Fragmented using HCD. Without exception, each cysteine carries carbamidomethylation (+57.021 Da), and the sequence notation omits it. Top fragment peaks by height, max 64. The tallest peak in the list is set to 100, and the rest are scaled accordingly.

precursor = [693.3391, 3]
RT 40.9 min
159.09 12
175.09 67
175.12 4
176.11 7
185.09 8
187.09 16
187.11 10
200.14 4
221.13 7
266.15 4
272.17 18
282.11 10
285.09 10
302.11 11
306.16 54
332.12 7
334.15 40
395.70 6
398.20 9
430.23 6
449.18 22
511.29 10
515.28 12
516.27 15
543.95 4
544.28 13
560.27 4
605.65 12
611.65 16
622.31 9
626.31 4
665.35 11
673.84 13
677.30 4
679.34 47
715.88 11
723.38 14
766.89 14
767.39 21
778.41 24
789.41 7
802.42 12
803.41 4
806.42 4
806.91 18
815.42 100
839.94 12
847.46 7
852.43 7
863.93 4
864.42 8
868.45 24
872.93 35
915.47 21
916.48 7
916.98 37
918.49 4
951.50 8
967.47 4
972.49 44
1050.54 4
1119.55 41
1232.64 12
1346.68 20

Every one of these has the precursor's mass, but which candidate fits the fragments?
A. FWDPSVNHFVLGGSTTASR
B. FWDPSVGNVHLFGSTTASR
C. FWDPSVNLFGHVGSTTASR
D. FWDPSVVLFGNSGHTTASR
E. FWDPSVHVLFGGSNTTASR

Option: C; peptide: FWDPSVNLFGHVGSTTASR.

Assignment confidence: 99%
Interpreted peaks:
  175.12 y1
  622.31 y6
  679.34 y7
  778.41 y8
  915.47 y9
  972.49 y10
  1119.55 y11
  560.27 y11^2
  1232.64 y12
  1346.68 y13
  673.84 y13^2
  723.38 y14^2
  766.89 y15^2
  815.42 y16^2
  543.95 y16^3
  872.93 y17^2
  334.15 b2
  449.18 b3
  806.42 y16-H2O^2
  806.91 y16-NH3^2
  863.93 y17-H2O^2
  306.16 a2
  185.09 int(PS)
  187.11 int(SV)
  302.11 int(WD)
  398.20 int(PSVN)
  511.29 int(PSVNL)
  159.09 imm(W)
  767.39 y15^2 iso1